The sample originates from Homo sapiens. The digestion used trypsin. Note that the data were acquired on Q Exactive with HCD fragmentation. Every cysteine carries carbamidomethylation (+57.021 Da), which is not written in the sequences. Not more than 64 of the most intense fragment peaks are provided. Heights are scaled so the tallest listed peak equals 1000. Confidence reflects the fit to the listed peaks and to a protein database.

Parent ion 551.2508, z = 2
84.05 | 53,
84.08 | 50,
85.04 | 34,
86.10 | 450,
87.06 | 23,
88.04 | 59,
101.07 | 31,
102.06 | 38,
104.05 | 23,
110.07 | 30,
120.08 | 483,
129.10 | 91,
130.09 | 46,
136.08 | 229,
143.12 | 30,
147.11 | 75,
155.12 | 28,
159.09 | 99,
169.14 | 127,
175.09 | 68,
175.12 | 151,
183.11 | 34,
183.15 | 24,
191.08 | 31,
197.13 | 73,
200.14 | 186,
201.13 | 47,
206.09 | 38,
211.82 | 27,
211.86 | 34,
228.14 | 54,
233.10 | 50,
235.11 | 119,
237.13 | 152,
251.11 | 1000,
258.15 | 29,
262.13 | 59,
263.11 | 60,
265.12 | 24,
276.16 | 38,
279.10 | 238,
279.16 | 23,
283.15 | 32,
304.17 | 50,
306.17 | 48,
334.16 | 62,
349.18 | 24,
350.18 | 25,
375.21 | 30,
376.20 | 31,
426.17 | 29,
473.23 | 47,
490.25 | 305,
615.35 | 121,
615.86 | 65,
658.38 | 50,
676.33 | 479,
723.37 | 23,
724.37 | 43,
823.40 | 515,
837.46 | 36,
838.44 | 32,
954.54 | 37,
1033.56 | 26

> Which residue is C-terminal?
Arginine (R)

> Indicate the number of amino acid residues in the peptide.
It contains 7 residues.

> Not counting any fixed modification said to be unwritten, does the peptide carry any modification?
None to report.

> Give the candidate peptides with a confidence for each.
DYFWWER [95%]

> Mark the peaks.
- 175.12: y1
- 304.17: y2
- 490.25: y3
- 676.33: y4
- 823.40: y5
- 279.10: b2
- 426.17: b3
- 473.23: y3-17
- 88.04: a1
- 251.11: a2
- 306.17: int FW-28
- 334.16: int FW
- 84.05: immonium E-18
- 102.06: immonium E
- 120.08: immonium F
- 136.08: immonium Y
- 159.09: immonium W

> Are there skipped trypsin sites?
No site was missed.

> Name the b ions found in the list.
b2 and b3.

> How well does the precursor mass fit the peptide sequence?
Theoretical m/z 551.2431; mass error +14.0 ppm.